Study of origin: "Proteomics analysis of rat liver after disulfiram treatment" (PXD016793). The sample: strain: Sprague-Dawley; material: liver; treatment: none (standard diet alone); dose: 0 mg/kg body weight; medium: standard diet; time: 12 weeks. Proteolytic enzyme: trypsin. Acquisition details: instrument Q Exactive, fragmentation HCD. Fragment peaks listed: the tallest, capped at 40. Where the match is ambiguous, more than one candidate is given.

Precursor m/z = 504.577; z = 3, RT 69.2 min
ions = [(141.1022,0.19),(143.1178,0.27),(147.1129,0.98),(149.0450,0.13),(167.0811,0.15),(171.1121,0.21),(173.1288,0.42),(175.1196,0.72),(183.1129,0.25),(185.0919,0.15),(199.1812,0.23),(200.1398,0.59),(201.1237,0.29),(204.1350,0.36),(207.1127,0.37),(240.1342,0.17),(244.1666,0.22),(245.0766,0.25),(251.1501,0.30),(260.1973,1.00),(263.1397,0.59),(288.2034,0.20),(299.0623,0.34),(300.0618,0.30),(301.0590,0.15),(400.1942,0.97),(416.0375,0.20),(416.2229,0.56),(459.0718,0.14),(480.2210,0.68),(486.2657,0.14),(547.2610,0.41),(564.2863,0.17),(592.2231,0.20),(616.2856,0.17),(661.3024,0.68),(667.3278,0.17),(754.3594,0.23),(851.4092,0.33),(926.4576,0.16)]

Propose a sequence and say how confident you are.
RQDFNPSEYDLK (firm, 99%)

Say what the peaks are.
[(260.1973, "y2"), (147.1129, "y1"), (400.1942, "b3"), (661.3024, "b5"), (547.2610, "b4"), (851.4092, "y7"), (754.3594, "y6"), (592.2231, "int(PSEYD)"), (667.3278, "y5")]

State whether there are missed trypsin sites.
The chain stayed uncut after R1, which makes 1.

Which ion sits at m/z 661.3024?
What appears at m/z 661.3024 is b5, namely the first 5 residues (RQDFN), charge 1+.

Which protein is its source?
Tether containing UBX domain for GLUT4 (Aspscr1, A6HLH6), residues 42 to 53.

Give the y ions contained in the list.
y1, y2, y5, y6 and y7.